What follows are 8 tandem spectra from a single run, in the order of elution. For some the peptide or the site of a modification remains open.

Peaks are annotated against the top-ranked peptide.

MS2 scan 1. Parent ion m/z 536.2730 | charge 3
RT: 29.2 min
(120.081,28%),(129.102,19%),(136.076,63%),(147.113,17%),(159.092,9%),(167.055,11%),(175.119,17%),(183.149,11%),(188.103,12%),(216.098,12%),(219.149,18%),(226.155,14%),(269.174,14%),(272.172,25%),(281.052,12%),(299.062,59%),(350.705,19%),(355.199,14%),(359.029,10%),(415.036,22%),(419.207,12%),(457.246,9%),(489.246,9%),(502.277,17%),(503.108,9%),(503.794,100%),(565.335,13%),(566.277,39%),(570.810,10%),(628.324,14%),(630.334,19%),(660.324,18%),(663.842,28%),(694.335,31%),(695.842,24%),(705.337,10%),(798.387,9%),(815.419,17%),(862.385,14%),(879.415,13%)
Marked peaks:
175.119  y1 +R
272.172  y2 +P
419.207  y3 +M[Oxidation]
566.277  y4 +F
694.335  y5 +Q
879.415  y7 +GQ
226.155  b2 +PK
355.199  b3 +E
565.335  b5 +PI
457.246  b8^2 +YGQ
502.277  y4-CH4SO
630.334  y5-CH4SO
815.419  y7-CH4SO
862.385  y7-NH3
120.081  imm F
136.076  imm Y
Peptide: PKEPIYGQQFM[Oxidation]PR
Confidence in the match: 99%
Calculated mass: 1605.7973 Da
Measured neutral mass: 1605.797 Da
Specificity: one end was not made by the enzyme
Order not fixed by the main ion series: P1-K2, P4-I5, G7-Q8

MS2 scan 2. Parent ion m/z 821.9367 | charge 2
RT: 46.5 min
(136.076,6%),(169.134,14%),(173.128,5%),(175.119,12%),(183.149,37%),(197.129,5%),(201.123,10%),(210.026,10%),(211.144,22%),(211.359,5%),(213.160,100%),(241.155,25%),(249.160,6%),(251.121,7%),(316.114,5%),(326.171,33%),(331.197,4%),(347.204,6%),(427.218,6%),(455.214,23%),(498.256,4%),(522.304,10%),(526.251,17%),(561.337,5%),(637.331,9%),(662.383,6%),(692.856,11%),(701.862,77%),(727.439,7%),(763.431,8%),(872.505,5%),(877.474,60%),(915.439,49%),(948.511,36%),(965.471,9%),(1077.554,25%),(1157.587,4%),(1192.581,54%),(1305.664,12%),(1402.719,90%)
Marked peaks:
175.119  y1 +R
347.204  y3 +TA
561.337  y5 +TL
662.383  y6 +T
763.431  y7 +T
877.474  y9 +GG
948.511  y10 +A
1077.554  y11 +E
1192.581  y12 +D
1305.664  y13 +L
1402.719  y14 +P
701.862  y14^2
241.155  b2 +[Delta:H(2)C(2)]-TI
692.856  y14-H2O^2
213.160  a2
183.149  internal-IP-CO
211.144  internal-IP
316.114  internal-DEA
326.171  internal-PLD
455.214  internal-PLDE
526.251  internal-PLDEA
Peptide: [Delta:H(2)C(2)]-TIPLDEAGGTTTLTAR
Confidence in the match: 70%
Measured neutral mass: 1641.859 Da

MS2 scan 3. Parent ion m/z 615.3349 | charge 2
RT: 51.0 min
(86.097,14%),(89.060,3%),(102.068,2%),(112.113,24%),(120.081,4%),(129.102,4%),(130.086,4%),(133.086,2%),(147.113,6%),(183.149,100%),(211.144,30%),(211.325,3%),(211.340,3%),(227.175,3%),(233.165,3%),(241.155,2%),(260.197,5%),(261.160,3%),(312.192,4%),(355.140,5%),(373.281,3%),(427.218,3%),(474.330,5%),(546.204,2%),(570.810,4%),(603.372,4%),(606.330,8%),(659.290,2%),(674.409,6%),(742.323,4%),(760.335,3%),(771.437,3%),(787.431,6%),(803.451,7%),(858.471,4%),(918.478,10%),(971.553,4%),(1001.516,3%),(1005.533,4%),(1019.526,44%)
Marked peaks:
147.113  y1 +K
260.197  y2 +L
373.281  y3 +L
474.330  y4 +T
603.372  y5 +E
674.409  y6 +A
803.451  y7 +E
918.478  y8 +D
1019.526  y9 +T
211.144  b2 +[Delta:H(2)C(2)]-AL
312.192  b3 +T
427.218  b4 +D
129.102  y1-H2O
130.086  y1-NH3
1001.516  y9-H2O
183.149  a2
606.330  parent-H2O^2
227.175  internal-LL
86.097  imm L/I
Peptide: [Delta:H(2)C(2)]-ALTDEAETLLK
Confidence in the match: 65%
Measured neutral mass: 1228.655 Da

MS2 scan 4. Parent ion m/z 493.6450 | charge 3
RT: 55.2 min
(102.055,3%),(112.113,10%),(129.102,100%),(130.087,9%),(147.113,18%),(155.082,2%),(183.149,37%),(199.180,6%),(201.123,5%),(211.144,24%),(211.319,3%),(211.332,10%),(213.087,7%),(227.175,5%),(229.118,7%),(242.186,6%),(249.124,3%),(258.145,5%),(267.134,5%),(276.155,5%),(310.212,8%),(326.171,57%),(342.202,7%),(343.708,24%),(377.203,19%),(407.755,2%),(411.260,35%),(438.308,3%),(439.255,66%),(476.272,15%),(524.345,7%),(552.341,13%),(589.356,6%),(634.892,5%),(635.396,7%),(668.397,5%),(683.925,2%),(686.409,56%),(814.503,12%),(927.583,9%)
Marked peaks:
147.113  y1 +K
276.155  y2 +E
377.203  y3 +T
476.272  y4 +V
589.356  y5 +I
686.409  y6 +P
343.708  y6^2
814.503  y7 +K
407.755  y7^2
927.583  y8 +I
634.892  y11^2 +DLI
211.144  b2 +[Delta:H(2)C(2)]-LA
326.171  b3 +D
439.255  b4 +L
552.341  b5 +I
129.102  y1-H2O
130.087  y1-NH3
258.145  y2-H2O
668.397  y6-H2O
112.113  a1
183.149  a2
411.260  a4
524.345  a5
199.180  internal-LI-CO
201.123  internal-VT
227.175  internal-LI
229.118  internal-DL
242.186  internal-IK
310.212  internal-PIV
342.202  internal-DLI
438.308  internal-KPIV
102.055  imm E
635.396  y11^2+i
Peptide: [Delta:H(2)C(2)]-LADLIIKPIVTEK
Confidence in the match: 90%
Calculated mass: 1477.9120 Da
Measured neutral mass: 1477.913 Da
Order not fixed by the main ion series: L1-A2

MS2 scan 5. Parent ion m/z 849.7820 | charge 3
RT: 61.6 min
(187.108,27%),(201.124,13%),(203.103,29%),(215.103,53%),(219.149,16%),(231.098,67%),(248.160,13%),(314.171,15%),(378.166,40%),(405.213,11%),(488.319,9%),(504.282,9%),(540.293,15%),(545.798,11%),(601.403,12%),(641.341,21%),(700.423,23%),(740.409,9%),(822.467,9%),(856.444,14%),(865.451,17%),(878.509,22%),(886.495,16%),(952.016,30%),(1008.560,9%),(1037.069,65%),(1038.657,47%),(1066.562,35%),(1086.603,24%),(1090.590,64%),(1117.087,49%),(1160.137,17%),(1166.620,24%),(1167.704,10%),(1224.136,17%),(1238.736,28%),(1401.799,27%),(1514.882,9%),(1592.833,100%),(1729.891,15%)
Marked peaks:
488.319  y4
601.403  y5 +L
878.509  y7 +NY
1090.590  y9 +PD
545.798  y9^2
1592.833  y13
1729.891  y14 +H
865.451  y14^2
1066.562  y18^2
1117.087  y19^2 +T
1166.620  y20^2 +V
1224.136  y21^2 +D
215.103  b2 +VD
314.171  b3 +V
856.444  y14-H2O^2
187.108  a2
201.124  internal-VT
405.213  internal-VTGF
504.282  internal-NYLL
Peptide: VDVTGFVVHPEYLPDNYLLISR via the M+1 peak
Confidence in the match: 90%
Calculated mass: 2545.3217 Da
Measured neutral mass: 2546.324 Da (M+1 peak)
Order not fixed by the main ion series: G5-V8, P10-L13, P14-D15, N16-Y17, L19-R22

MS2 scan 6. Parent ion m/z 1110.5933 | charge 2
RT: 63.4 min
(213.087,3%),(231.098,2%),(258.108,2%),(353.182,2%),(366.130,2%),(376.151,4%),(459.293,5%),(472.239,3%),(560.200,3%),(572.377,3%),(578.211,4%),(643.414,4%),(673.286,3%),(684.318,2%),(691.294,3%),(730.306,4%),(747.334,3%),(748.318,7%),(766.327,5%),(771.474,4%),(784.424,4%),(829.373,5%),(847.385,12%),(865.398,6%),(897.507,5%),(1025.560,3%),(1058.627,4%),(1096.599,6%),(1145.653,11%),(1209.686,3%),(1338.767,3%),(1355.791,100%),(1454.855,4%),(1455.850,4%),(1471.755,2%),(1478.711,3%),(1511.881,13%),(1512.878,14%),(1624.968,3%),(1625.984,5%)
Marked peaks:
459.293  y4
572.377  y5 +I
643.414  y6 +A
771.474  y7 +Q
1058.627  y10 +STV
1145.653  y11 +S
1355.791  y13 +PI
1454.855  y14 +V
1511.881  y15 +G
1624.968  y16 +L
231.098  b2 +ET
766.327  b7
865.398  b8 +V
1338.767  y13-NH3
213.087  b2-H2O
376.151  b3-H2O
578.211  b5-H2O
691.294  b6-H2O
748.318  b7-H2O
847.385  b8-H2O
366.130  internal-YN[Deamidated]S
1455.850  y14+i
1512.878  y15+i
1625.984  y16+i
Peptide: ETYN[Deamidated]SLGVPISSTVQAIQAIK
Confidence in the match: 95%
Calculated mass: 2219.1685 Da
Measured neutral mass: 2219.172 Da
Order not fixed by the main ion series: E1-T2, Y3-S5, P9-I10, S12-V14, Q18-K21

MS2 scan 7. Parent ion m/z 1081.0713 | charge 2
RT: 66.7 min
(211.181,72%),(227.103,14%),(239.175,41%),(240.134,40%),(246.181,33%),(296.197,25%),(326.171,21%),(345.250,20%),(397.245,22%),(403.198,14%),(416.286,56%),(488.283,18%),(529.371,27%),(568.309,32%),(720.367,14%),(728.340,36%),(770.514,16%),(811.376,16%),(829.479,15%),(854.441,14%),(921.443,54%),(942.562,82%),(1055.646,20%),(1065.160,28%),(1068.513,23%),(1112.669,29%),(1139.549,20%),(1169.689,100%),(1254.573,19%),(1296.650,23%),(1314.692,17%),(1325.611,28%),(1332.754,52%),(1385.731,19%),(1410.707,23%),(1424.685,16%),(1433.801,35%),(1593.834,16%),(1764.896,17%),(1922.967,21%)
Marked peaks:
246.181  y2 +VK
345.250  y3 +V
416.286  y4 +A
529.371  y5 +I
770.514  y7 +QI
942.562  y9 +GD
1055.646  y10 +I
1112.669  y11 +G
1169.689  y12 +G
1332.754  y13 +Y
1433.801  y14 +T
1593.834  y15 +C[Carbamidomethyl]
854.441  y16^2 +N
1764.896  y17 +G
1922.967  y19 +GT
239.175  b2 +[Delta:H(2)C(2)]-VL
296.197  b3 +G
397.245  b4 +T
568.309  b6 +GN
728.340  b7 +C[Carbamidomethyl]
811.376  b8-H2O
211.181  a2
Peptide: [Delta:H(2)C(2)]-VLGTGNC[Carbamidomethyl]TYGGIGDQIIAVVK
Confidence in the match: 85%
Calculated mass: 2160.1249 Da
Measured neutral mass: 2160.128 Da
Order not fixed by the main ion series: V1-L2, G13-D14, Q15-I16, V20-K21

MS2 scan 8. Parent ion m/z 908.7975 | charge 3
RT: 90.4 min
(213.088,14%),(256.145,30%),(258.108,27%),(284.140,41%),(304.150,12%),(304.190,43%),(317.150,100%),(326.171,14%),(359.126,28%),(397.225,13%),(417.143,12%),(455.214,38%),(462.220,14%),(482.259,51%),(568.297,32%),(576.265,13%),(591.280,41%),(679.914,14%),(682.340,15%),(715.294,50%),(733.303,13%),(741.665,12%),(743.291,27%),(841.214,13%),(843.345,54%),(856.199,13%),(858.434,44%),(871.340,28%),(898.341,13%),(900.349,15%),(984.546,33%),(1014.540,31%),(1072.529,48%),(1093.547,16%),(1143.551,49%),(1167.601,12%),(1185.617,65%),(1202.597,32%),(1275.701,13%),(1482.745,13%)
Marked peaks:
304.150  y3 +N[Deamidated]GL
462.220  y5 +TG
576.265  y6 +N
1143.551  y11
591.280  b5
858.434  b8 +PGI
1072.529  b10 +VD
1185.617  b11 +L
1167.601  b11-H2O
326.171  internal-DLP
397.225  internal-LPW
455.214  internal-PDLE
482.259  internal-PGIVD
568.297  internal-PDLEL
682.340  internal-PDLELN
Peptide: QLGYEPGIVDLPWLPDLELNTGN[Deamidated]GL
Confidence in the match: 85%
Calculated mass: 2723.3694 Da
Measured neutral mass: 2723.371 Da
Order not fixed by the main ion series: Q1-E5, P6-I8, V9-D10, P12-L14, P15-L19, T21-G22, N23-L25

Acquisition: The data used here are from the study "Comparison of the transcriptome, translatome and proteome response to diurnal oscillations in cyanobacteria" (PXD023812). Origin (species): Synechocystis sp. PCC 6803 substr. GT-I. Recorded for this sample: strain: PCC 6803 substrain GT-I; material: cells; medium: BG-11; setting: turbidostat photobioreactor, artificial day-night light regime, 7% CO2. The digesting enzyme was trypsin. Fragmentation: HCD; instrument: Q Exactive HF.